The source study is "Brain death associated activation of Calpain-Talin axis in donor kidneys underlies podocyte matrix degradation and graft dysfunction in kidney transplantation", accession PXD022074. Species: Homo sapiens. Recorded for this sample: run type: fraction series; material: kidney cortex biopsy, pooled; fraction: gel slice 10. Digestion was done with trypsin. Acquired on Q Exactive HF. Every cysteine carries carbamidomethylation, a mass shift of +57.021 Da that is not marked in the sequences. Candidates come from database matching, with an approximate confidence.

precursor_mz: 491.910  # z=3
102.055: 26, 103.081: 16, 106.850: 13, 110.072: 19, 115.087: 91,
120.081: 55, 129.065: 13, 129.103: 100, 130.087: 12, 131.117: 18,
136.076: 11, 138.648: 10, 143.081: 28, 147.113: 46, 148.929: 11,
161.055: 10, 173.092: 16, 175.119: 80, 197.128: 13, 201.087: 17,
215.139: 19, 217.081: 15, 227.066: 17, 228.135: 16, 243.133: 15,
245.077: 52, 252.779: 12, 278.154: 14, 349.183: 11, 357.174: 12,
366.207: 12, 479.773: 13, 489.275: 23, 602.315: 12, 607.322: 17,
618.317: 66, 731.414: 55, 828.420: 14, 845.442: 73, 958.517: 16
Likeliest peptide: AAEDELNIEAKDR, probability 99%
PTMs: none; Molecular formula: C60H100N18O25; Intensity explained: 62%; Species: Homo sapiens; Observed mass: 1472.708 Da; Residues the ladder does not order: E3-E5, A10-D12
Explained peaks:
175.119,y1
489.275,y4
618.317,y5
731.414,y6
366.207,y6++
845.442,y7
958.517,y8
479.773,y8++
143.081,b2
828.420,y7-NH3
115.087,a2
173.092,internal-AE-CO
201.087,internal-AE
215.139,internal-EL-CO
217.081,internal-ED-CO
227.066,internal-ED-H2O
228.135,internal-LN
243.133,internal-EL
245.077,internal-ED
357.174,internal-ELN
102.055,immonium E